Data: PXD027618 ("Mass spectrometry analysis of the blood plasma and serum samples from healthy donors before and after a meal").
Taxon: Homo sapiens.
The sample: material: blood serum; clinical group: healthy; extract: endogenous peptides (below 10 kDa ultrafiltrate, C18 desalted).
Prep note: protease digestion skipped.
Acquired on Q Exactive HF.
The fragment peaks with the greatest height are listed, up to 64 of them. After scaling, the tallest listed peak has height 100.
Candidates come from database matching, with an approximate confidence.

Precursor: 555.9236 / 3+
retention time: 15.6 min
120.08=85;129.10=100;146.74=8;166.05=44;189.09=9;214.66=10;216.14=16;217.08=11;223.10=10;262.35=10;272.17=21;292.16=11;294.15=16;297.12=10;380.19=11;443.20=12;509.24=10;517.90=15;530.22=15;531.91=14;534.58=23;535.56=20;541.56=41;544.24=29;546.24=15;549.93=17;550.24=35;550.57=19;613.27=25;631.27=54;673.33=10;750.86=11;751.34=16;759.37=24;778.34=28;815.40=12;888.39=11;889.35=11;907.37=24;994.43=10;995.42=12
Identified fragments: y1 = 166.05; y2 = 294.15; y4 = 544.24; y6 = 759.37; y6^2+ = 380.19; y7 = 888.39; y13^3+ = 517.90; b4 = 443.20; b5 = 530.22; b6 = 631.27; b7 = 778.34; b8 = 907.37; b9 = 994.43; b13^2+ = 750.86; y8-18^2+ = 509.24; b6-18 = 613.27; b8-18 = 889.35; prec-18^3+ = 549.93; prec-17^3+ = 550.24; ST internal = 189.09; SK internal = 216.14; ES internal = 217.08; YK internal = 292.16; imm. F = 120.08; prec-17^3+ iso1 = 550.57; b9 iso1 = 995.42
Likeliest peptide: NRGDSTFESKSYKM[+15.9949] - very strong, 99%
Modified residues: oxidation on M14; Molecular formula: C69H108N20O26S; Calculated mass: 1664.7464 Da; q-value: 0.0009; From protein: Fibrinogen alpha chain (FGA, P02671); Protein positions: 590-603; Organism: Homo sapiens; Observed mass: 1664.749 Da; Residues the ladder does not order: R2-D4, S11-Y12